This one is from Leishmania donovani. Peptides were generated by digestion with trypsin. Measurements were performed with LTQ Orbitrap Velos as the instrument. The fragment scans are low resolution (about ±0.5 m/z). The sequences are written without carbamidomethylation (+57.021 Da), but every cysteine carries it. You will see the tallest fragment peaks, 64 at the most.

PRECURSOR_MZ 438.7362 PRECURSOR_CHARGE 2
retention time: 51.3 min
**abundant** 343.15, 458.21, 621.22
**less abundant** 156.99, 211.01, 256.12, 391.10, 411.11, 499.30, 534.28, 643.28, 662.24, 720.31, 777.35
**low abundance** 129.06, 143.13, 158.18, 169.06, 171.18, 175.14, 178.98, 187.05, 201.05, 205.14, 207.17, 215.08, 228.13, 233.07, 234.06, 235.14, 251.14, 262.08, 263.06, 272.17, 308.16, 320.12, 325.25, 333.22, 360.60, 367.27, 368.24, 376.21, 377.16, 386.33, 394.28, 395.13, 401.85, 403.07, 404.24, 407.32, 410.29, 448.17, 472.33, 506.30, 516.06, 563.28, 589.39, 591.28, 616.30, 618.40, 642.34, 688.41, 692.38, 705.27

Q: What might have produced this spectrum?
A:
  VGVYDPAR (prob. 0.99)

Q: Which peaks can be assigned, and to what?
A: a2 (129.06); b2 (156.99); y1 (175.14); b3 (256.12); y3 (343.15); a4 (391.10); y4 (458.21); b5 (534.28); y5 (621.22); y6 (720.31); y7 (777.35)